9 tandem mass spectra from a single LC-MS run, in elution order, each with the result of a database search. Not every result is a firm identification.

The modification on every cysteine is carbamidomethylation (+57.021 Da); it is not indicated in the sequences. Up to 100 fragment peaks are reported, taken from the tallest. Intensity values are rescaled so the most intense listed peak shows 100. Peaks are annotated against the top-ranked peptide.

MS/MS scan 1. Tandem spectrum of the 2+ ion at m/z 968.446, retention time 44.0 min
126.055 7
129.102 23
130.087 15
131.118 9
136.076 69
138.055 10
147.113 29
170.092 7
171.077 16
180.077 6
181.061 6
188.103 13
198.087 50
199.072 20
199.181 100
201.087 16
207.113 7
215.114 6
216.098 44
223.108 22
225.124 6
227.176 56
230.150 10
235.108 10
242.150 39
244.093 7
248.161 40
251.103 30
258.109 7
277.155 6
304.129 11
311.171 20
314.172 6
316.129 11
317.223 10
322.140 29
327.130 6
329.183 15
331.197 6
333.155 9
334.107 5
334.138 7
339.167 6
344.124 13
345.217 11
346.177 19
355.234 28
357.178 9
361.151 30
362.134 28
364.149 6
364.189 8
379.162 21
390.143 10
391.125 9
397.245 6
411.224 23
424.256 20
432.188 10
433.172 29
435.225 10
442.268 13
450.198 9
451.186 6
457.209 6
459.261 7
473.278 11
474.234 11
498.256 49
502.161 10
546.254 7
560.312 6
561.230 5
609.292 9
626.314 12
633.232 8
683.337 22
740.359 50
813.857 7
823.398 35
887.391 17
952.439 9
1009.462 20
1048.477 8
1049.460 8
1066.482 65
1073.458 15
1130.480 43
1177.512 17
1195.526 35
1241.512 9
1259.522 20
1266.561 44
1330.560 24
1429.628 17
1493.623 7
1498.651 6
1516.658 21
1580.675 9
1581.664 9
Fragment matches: y1 at 147.113; y2 at 248.161; y3 at 411.224; y4 at 498.256; y5 at 626.314; y6 at 683.337; y7 at 740.359; y8 at 887.391; y10 at 1073.458; y11 at 1130.480; y12 at 1259.522; y13 at 1330.560; y14 at 1493.623; b2 at 227.176; b3 at 355.234; b4 at 442.268; b11 at 1195.526; y1-18 at 129.102; y1-17 at 130.087; y2-18 at 230.150; y5-17 at 609.292; y8-64 at 823.398; y9-64 at 952.439; y10-64 at 1009.462; y11-64 at 1066.482; y12-18 at 1241.512; y13-64 at 1266.561; y14-64 at 1429.628; y15-64 at 1516.658; b4-18 at 424.256; b11-18 at 1177.512; a2 at 199.181; int. QS-28 at 188.103; int. QS-18 at 198.087; int. AE at 201.087; int. YA-28 at 207.113; int. QS at 216.098; int. SY-28 at 223.108; int. YA at 235.108; int. LQ at 242.150; int. EGG at 244.093; int. SY at 251.103; int. AEG at 258.109; int. SYA-18 at 304.129; int. LQS-18 at 311.171; int. SYA at 322.140; int. LQS at 329.183; int. GEM(+15.99) at 334.107; int. QSY-18 at 361.151; int. YAE at 364.149; int. QSY at 379.162; int. M(+15.99)GGQ at 390.143; int. QSYA at 450.198; int. SYAE at 451.186; imm(Y) at 136.076
Peptide: LLQSYAEGGEM(+15.99)GGQSYTK picked at isotope +1, probability 0.99
Matched intensity: 76%
Cleavages seen: 15 of 17

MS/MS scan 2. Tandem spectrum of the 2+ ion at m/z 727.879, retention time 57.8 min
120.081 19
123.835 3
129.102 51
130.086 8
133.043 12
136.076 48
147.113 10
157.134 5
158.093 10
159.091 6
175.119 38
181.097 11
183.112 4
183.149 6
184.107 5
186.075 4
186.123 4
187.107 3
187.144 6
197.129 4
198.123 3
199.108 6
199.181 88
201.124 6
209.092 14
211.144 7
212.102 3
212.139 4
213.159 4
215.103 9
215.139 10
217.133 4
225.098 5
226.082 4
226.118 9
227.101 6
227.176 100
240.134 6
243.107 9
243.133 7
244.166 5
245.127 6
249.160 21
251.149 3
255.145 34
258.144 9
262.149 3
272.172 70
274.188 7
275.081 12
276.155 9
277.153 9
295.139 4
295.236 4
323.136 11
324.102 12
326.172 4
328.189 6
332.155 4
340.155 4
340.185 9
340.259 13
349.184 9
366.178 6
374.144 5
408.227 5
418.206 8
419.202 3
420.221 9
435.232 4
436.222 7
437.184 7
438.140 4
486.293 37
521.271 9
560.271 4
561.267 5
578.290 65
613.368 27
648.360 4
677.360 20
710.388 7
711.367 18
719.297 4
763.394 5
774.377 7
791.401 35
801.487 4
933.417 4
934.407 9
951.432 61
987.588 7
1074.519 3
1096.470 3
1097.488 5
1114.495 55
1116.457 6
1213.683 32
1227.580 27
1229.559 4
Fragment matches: y1 at 175.119; y2 at 262.149; y3 at 349.184; y4 at 420.221; y5 at 521.271; y6 at 578.290; y7 at 677.360; y8 at 791.401; y9 at 951.432; y10 at 1114.495; y11 at 1227.580; b2 at 227.176; b3 at 340.259; y1-17 at 158.093; y2-17 at 245.127; y3-17 at 332.155; y6-17 at 561.267; y8-17 at 774.377; y9-18 at 933.417; y9-17 at 934.407; a2 at 199.181; int. VGT-18 at 240.134; int. LY-28 at 249.160; int. VGT at 258.144; int. CN at 275.081; int. LY at 277.153; int. YC at 324.102; int. LYC at 437.184; imm(C(cam)) at 133.043; imm(Y) at 136.076
Peptide: LLLYCNVGTASSR picked at isotope +1, probability 0.99
Matched intensity: 53%
Cleavages seen: 11 of 12

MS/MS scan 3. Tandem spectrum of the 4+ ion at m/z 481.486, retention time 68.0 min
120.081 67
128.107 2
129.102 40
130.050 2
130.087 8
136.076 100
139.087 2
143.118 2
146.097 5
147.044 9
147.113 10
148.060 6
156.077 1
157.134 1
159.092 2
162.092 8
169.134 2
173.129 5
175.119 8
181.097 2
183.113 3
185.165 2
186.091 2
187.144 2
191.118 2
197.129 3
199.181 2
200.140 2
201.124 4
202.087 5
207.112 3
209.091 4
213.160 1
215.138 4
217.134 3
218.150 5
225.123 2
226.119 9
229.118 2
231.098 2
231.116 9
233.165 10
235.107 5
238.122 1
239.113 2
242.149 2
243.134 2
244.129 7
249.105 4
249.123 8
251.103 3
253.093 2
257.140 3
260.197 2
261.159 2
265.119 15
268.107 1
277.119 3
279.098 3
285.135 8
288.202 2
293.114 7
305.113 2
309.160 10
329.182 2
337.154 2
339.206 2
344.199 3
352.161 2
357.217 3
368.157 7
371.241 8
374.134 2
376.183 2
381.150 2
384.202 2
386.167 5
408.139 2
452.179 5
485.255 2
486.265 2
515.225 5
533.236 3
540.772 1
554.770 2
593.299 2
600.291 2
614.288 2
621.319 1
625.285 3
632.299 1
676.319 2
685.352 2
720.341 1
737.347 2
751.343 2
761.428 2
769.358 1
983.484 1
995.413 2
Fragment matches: y1 at 148.060; y2 at 249.105; y3 at 386.167; y4 at 533.236; y5 at 632.299; y6 at 769.358; b2 at 293.114; y1-18 at 130.050; y2-18 at 231.098; y3-18 at 368.157; y4-18 at 515.225; y5-18 at 614.288; y6-18(2+) at 376.183; y8-17 at 995.413; y11-17(2+) at 676.319; a2 at 265.119; int. ID-28 at 201.124; int. ID at 229.118; int. FI-28 at 233.165; int. HT at 239.113; int. IQ at 242.149; int. DK at 244.129; int. EF-28 at 249.123; int. DH at 253.093; int. FH-28 at 257.140; int. FI at 261.159; int. EF at 277.119; int. FH at 285.135; int. DHV at 352.161; int. QDH at 381.150; int. HVF at 384.202; imm(F) at 120.081; imm(Y) at 136.076
Peptide: YEFIDKIQDHVFHTE picked at isotope +2, probability 0.95
Matched intensity: 54%
Cleavages seen: 7 of 14

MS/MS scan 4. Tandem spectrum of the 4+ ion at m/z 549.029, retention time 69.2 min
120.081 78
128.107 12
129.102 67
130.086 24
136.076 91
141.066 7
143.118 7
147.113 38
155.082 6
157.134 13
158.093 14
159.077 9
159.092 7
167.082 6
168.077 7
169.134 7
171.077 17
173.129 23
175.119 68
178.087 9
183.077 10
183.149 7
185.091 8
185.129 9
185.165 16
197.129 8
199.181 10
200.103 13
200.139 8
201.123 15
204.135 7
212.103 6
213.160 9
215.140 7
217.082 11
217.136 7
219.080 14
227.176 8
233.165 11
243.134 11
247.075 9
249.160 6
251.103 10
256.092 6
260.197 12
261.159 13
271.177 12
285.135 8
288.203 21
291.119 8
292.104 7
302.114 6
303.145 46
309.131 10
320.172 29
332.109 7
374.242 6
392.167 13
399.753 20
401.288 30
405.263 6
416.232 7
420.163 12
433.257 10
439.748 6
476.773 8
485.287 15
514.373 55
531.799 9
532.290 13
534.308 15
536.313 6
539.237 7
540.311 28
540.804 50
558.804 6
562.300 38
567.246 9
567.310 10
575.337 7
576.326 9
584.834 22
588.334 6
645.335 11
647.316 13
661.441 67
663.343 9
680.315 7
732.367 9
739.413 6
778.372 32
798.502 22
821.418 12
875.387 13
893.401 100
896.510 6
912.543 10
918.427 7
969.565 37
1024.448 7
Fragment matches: y1 at 175.119; y2 at 288.203; y3 at 401.288; y4 at 514.373; y5 at 661.441; y6 at 798.502; y6(2+) at 399.753; y7 at 912.543; y8 at 969.565; y8(2+) at 485.287; y10(2+) at 584.834; b2 at 320.172; b3 at 433.257; b4 at 562.300; b5 at 663.343; b6 at 778.372; b7 at 893.401; b8 at 1024.448; y1-17 at 158.093; y2-17 at 271.177; y8-17(2+) at 476.773; y9-17(2+) at 540.804; y10-17(2+) at 576.326; b2-17 at 303.145; b3-17 at 416.232; b5-18 at 645.335; b7-18 at 875.387; b9-18(2+) at 539.237; a3 at 405.263; a4 at 534.308; int. LL-28 at 199.181; int. AQ at 200.103; int. LE-28 at 215.140; int. TD at 217.082; int. DM-28 at 219.080; int. LL at 227.176; int. FL-28 at 233.165; int. LE at 243.134; int. DM at 247.075; int. FL at 261.159; int. HF at 285.135; int. GNH at 309.131; int. TDD at 332.109; int. FLL at 374.242; imm(F) at 120.081; imm(Y) at 136.076
Peptide: YRLETDDMAQGNHFLLLR picked at isotope +1, probability 0.99
Matched intensity: 64%
Cleavages seen: 15 of 17

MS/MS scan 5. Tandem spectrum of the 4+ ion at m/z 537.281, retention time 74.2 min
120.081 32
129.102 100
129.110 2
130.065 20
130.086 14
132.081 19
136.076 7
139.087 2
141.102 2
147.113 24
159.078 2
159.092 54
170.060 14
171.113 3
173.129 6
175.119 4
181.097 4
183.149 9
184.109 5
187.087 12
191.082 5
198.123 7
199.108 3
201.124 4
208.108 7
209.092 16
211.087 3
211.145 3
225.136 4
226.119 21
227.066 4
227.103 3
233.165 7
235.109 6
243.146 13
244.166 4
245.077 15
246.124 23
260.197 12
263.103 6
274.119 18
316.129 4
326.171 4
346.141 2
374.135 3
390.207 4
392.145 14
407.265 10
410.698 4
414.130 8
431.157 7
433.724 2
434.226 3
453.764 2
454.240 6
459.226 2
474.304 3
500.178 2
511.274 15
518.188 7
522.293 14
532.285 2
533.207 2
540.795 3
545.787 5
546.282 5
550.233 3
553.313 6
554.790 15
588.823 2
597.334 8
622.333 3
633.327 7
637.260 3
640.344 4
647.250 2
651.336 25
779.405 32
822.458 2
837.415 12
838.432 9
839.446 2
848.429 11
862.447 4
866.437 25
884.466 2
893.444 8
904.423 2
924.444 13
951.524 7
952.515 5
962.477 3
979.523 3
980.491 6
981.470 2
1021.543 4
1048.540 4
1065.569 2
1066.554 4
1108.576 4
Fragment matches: y1 at 147.113; y2 at 260.197; y3 at 407.265; y4 at 522.293; y5 at 651.336; y5(2+) at 326.171; y6 at 837.415; y7 at 924.444; b2 at 243.146; b8(2+) at 453.764; b9 at 1021.543; b9(2+) at 511.274; b10 at 1108.576; b10(2+) at 554.790; y1-18 at 129.102; y1-17 at 130.086; y5-18 at 633.327; y6-17(2+) at 410.698; b2-18 at 225.136; b2-17 at 226.119; b10-18(2+) at 545.787; b10-17(2+) at 546.282; int. EDF-18 at 374.135; int. EDF at 392.145; int. WED at 431.157; int. PEAR at 454.240; int. SWED at 518.188; imm(F) at 120.081; imm(W) at 159.092
Peptide: KNPEARPIDSISWEDFIK picked at isotope +1, probability 0.99
Matched intensity: 50%
Cleavages seen: 11 of 17

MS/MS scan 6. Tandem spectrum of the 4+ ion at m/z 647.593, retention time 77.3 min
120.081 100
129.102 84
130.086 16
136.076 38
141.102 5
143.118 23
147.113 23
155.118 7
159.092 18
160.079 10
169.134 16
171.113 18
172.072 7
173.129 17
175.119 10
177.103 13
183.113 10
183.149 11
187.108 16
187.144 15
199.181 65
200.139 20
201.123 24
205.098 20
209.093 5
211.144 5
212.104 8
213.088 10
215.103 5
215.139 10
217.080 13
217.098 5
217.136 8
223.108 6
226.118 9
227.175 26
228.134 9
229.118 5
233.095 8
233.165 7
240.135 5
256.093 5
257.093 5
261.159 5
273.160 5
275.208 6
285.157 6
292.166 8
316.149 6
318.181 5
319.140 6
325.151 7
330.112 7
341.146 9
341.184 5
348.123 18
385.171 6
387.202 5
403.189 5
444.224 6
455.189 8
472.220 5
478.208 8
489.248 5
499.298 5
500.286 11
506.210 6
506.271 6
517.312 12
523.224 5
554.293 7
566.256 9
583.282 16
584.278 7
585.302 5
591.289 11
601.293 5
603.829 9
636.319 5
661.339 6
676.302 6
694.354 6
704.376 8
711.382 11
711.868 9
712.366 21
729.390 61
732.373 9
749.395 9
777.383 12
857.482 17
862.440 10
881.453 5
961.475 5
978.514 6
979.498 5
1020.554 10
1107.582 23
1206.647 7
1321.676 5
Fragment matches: y1 at 147.113; y2 at 275.208; y4 at 517.312; y6 at 729.390; y7 at 857.482; y8 at 1020.554; y9 at 1107.582; y9(2+) at 554.293; y10 at 1206.647; y10(2+) at 603.829; y11 at 1321.676; y11(2+) at 661.339; y12(2+) at 711.868; y13(2+) at 777.383; y15(2+) at 862.440; b2 at 227.175; b7 at 749.395; y1-18 at 129.102; y1-17 at 130.086; y4-18 at 499.298; y4-17 at 500.286; y6-18 at 711.382; y6-17 at 712.366; b7-17 at 732.373; a2 at 199.181; int. IG-28 at 143.118; int. IG at 171.113; int. GN at 172.072; int. FG-28 at 177.103; int. VS at 187.108; int. NI-28 at 200.139; int. FG at 205.098; int. PD at 213.088; int. DV at 215.103; int. TD at 217.080; int. NI at 228.134; int. MT at 233.095; int. LF-28 at 233.165; int. LF at 261.159; int. GNI at 285.157; int. YK at 292.166; int. TDV at 316.149; int. LFG at 318.181; int. FGN at 319.140; int. MTD-18 at 330.112; int. PDQ at 341.146; int. KPD at 341.184; int. MTD at 348.123; int. PDQN at 455.189; int. PDQNK at 583.282; imm(F) at 120.081; imm(Y) at 136.076
Peptide: LLFGFGNIGIMTDVSYKPDQNKK picked at isotope +2, probability 0.99
Matched intensity: 70%
Cleavages seen: 14 of 22

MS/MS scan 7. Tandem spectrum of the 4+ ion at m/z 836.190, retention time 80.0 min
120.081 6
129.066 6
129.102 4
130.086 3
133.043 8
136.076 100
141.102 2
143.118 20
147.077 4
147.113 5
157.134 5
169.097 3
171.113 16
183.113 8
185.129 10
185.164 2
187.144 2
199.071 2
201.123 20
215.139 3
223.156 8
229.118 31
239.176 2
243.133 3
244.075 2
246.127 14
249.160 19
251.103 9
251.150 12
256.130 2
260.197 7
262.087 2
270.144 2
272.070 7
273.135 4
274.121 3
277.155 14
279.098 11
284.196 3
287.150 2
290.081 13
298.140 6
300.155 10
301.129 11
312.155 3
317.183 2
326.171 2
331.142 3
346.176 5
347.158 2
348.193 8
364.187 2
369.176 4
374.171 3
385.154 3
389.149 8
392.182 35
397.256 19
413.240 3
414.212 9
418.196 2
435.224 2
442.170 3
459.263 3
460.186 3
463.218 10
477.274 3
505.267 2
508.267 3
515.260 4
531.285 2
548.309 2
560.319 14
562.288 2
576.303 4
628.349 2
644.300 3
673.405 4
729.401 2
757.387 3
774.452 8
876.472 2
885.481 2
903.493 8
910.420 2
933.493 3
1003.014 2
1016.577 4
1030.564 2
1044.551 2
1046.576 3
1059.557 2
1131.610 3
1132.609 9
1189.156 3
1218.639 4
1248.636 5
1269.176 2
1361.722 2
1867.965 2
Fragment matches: y1 at 147.113; y2 at 260.197; y3 at 397.256; y4 at 560.319; y5 at 673.405; y6 at 774.452; y7 at 903.493; y8 at 1016.577; y9 at 1131.610; y10 at 1218.639; y18(2+) at 1030.564; y20(2+) at 1132.609; y21(2+) at 1189.156; y22(2+) at 1269.176; b2 at 229.118; b3 at 392.182; b4 at 505.267; b5 at 576.303; y1-18 at 129.102; y1-17 at 130.086; y7-18 at 885.481; b3-18 at 374.171; a2 at 201.123; a3 at 364.187; a4 at 477.274; a5 at 548.309; int. AV-28 at 143.118; int. LA-28 at 157.134; int. AV at 171.113; int. LA at 185.129; int. TL-28 at 187.144; int. TL at 215.139; int. HI-28 at 223.156; int. IE at 243.133; int. CI-28 at 246.127; int. YL-28 at 249.160; int. DY-28 at 251.103; int. HI at 251.150; int. PGT at 256.130; int. EC-28 at 262.087; int. EC-18 at 272.070; int. YH-28 at 273.135; int. CI at 274.121; int. YL at 277.155; int. DY at 279.098; int. LAV at 284.196; int. EC at 290.081; int. AVE at 300.155; int. YH at 301.129; int. CIG at 331.142; int. YLA at 348.193; int. VEC at 389.149; int. LAVE at 413.240; int. IYH at 414.212; int. AVEC at 460.186; int. DYLA at 463.218; int. GFFR at 508.267; int. TIYH at 515.260; imm(F) at 120.081; imm(C(cam)) at 133.043; imm(Y) at 136.076
Peptide: LDYLAVECIGFFRPGTLGLSDIETIYHIK picked at isotope +1, probability 0.99
Matched intensity: 84%
Cleavages seen: 18 of 28

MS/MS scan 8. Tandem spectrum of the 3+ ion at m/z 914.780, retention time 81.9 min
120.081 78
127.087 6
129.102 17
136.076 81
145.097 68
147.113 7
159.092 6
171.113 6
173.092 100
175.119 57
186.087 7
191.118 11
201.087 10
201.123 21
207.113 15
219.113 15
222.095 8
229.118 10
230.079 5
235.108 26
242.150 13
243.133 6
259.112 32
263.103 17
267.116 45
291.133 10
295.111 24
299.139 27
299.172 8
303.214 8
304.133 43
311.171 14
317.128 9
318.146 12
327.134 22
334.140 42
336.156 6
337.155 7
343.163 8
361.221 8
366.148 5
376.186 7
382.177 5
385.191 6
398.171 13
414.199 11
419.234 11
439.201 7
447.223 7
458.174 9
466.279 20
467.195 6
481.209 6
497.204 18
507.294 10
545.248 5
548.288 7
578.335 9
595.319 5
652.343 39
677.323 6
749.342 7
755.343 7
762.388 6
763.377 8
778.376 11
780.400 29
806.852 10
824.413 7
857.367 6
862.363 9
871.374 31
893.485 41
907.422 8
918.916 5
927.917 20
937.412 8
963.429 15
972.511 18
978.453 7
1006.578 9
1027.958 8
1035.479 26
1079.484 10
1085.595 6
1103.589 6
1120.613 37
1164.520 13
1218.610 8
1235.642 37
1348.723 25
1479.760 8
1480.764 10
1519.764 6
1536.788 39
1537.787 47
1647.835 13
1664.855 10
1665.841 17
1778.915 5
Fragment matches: y1 at 175.119; y2 at 303.214; y3 at 466.279; y4 at 595.319; y5 at 652.343; y6 at 780.400; y7 at 893.485; y8 at 1006.578; y9 at 1120.613; y10 at 1235.642; y11 at 1348.723; y12 at 1479.760; y13 at 1536.788; y14 at 1664.855; b2 at 173.092; b3 at 304.133; b4 at 467.195; y6-18 at 762.388; y6-17 at 763.377; y9-17 at 1103.589; y10-17 at 1218.610; y13-17 at 1519.764; y14-17(2+) at 824.413; a2 at 145.097; a4 at 439.201; int. QG at 186.087; int. AF-28 at 191.118; int. DI-28 at 201.123; int. YA-28 at 207.113; int. AF at 219.113; int. DI at 229.118; int. DN at 230.079; int. YA at 235.108; int. IQ at 242.150; int. FD at 263.103; int. MY-28 at 267.116; int. MY at 295.111; int. YY-28 at 299.139; int. IQG at 299.172; int. QGM at 317.128; int. YY at 327.134; int. AFD at 334.140; int. IDN at 343.163; int. AMY at 366.148; int. FDI at 376.186; int. YAF at 382.177; int. YYA at 398.171; int. DIQG at 414.199; int. AFDI at 447.223; int. MYY at 458.174; int. YAFD at 497.204; imm(F) at 120.081; imm(Y) at 136.076; y12 13C at 1480.764; y13 13C at 1537.787
Peptide: TAMYYAFDIQGMIDNILQGEYKR picked at isotope +2, probability 0.98
Matched intensity: 72%
Cleavages seen: 17 of 22

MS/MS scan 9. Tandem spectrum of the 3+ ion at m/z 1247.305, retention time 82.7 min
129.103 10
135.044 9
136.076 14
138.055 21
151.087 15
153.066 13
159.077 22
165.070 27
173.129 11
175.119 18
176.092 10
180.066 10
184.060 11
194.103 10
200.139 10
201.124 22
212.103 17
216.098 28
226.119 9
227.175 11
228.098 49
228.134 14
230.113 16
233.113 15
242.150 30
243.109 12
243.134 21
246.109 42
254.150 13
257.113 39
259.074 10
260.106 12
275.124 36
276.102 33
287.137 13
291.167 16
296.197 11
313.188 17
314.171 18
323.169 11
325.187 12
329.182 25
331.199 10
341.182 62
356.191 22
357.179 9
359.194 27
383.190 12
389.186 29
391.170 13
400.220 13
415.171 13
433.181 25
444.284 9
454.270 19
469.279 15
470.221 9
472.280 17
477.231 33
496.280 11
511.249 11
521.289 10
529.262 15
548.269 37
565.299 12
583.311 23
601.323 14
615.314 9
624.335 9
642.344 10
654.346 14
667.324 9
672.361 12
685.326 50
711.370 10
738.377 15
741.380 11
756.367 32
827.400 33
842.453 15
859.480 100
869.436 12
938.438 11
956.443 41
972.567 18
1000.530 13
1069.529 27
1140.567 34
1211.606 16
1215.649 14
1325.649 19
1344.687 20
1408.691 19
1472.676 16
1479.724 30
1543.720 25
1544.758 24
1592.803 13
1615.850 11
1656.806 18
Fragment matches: y3 at 291.167; y5 at 477.231; y6 at 548.269; y7 at 685.326; y8 at 756.367; y9 at 827.400; y10 at 956.443; y11 at 1069.529; y12 at 1140.567; y13 at 1211.606; y14 at 1325.649; y15 at 1472.676; y16 at 1543.720; y17 at 1656.806; b2 at 159.077; b3 at 246.109; b4 at 359.194; b5 at 472.280; b6 at 601.323; b7 at 672.361; b10 at 1000.530; y1-18 at 129.103; y5-18(2+) at 230.113; y7-18 at 667.324; y10-18 at 938.438; y15-64 at 1408.691; y16-64 at 1479.724; y17-64 at 1592.803; b3-18 at 228.098; b4-18 at 341.182; b5-18 at 454.270; b6-18 at 583.311; b7-18 at 654.346; b8-18 at 741.380; b9-18 at 869.436; a4 at 331.199; a5 at 444.284; int. SL-28 at 173.129; int. NI-28 at 200.139; int. SL at 201.124; int. SQ at 216.098; int. LL at 227.175; int. NI at 228.134; int. QI at 242.150; int. QN at 243.109; int. LE at 243.134; int. ASQ at 287.137; int. LEA at 314.171; int. SQI at 329.182; int. IQN at 356.191; int. ASQI at 400.220; int. IIQN at 469.279
Peptide: SASLLEASQIIQNIASQTNLLAM(+15.99)NAAIEAAHAGESGK picked at isotope +1, probability 0.75; or SASLLEASQIIQN(+0.98)IASQTNLLAM(+15.99)NAAIEAAHAGESGK, probability 0.10; or SASLLEASQIIQNIASQTN(+0.98)LLAM(+15.99)NAAIEAAHAGESGK, probability 0.05
The 1 Da shift has two readings: isotope or deamidation.

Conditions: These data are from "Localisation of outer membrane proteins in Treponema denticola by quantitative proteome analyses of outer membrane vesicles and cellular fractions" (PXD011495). Organism(s): Treponema denticola ATCC 35405. SDS-PAGE for 6 min, in-gel trypsin digestion, Orbitrap (Q Exactive) LC-MS/MS, label-free quantification with MaxQuant. The proteins underwent trypsin digestion. Instrument used: Q Exactive. Fragmentation used: HCD.